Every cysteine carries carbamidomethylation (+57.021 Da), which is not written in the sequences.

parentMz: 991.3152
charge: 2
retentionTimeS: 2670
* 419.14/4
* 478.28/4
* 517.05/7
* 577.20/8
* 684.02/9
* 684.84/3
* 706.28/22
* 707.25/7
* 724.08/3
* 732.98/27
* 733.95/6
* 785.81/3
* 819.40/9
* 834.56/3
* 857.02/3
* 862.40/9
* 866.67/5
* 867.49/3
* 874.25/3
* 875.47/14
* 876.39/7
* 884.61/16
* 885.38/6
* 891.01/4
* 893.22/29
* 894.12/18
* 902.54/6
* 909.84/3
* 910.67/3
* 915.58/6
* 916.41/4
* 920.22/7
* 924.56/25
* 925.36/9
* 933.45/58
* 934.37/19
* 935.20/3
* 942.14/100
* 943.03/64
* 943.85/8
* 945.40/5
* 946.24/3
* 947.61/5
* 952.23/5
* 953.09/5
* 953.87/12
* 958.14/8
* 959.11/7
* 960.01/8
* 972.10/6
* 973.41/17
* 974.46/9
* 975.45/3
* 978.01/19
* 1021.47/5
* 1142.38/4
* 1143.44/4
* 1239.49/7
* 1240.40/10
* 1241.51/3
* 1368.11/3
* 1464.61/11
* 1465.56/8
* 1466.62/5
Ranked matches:
  ESS[+79.9663]DS[+79.9663]T[+79.9663]NTTIEDEDAK, 0.25
  ES[+79.9663]SDS[+79.9663]T[+79.9663]NTTIEDEDAK, 0.15
  ES[+79.9663]S[+79.9663]DS[+79.9663]TNTTIEDEDAK, 0.15
  ES[+79.9663]S[+79.9663]DST[+79.9663]NTTIEDEDAK, 0.10
Positional isomers that this scan does not fully resolve.
Precursor neutral mass: 1980.616 Da
Fragment annotation for the leading candidate:
mz,ion
577.20,y5
706.28,y6
707.25,y6 iso1
819.40,y7
902.54,y8-H2O
942.14,precursor-H3PO4^2
1021.47,y9

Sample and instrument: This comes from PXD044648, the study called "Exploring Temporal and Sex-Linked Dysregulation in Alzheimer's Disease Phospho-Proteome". Source species: Mus musculus. Recorded for this sample: material: hippocampus; time: 9 months of age; extract: TiO2-enriched phosphopeptides. Protease: trypsin. Recorded with CID fragmentation (instrument: LTQ Orbitrap Elite). The fragment scans are low resolution (about ±0.5 m/z).